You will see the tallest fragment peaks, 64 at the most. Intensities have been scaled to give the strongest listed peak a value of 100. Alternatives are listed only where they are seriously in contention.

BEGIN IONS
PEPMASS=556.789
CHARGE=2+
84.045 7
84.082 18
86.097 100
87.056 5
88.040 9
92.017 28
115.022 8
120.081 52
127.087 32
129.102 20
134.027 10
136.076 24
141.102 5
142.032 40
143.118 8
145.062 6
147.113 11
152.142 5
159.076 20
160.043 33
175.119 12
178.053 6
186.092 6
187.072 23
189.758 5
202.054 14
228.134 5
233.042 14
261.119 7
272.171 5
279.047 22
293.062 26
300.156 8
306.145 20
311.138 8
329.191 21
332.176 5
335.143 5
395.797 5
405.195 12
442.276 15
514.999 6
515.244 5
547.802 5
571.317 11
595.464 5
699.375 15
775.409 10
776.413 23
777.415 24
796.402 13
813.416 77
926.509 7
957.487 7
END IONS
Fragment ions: 175.119 -> y1 +R, 272.171 -> y2 +P, 329.191 -> y3 +G, 442.276 -> y4 +I, 571.317 -> y5 +E, 699.375 -> y6 +Q, 813.416 -> y7 +N, 926.509 -> y8 +I, 187.072 -> b2 +DA, 300.156 -> b3 +I, 796.402 -> y7-17, 88.040 -> a1, 159.076 -> a2, 84.045 -> immonium E-18, 86.097 -> immonium L/I, 87.056 -> immonium N
Leading candidate: DAINQEIGPR - 99%
Formula: C46H77N15O17 | Explained intensity: 39% | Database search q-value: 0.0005 | Neutral mass: 1111.563 Da

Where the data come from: Taxon: Flavobacterium johnsoniae. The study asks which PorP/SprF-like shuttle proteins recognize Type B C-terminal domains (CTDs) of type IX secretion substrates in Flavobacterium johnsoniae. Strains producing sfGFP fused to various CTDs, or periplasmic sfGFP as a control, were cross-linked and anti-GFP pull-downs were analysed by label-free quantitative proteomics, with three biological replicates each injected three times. The sample: strain: CJ1827 (streptomycin-resistant derivative of ATCC 17061); material: cell lysate; medium: Casitone Yeast Extract (CYE); extract: anti-GFP co-immunoprecipitation after DSSO cross-linking. Peptides were generated by digestion with trypsin. Tandem mass spectra were obtained on Q Exactive Plus. Multiply charged fragments may be listed at their singly charged m/z, since the data were charge-deconvoluted.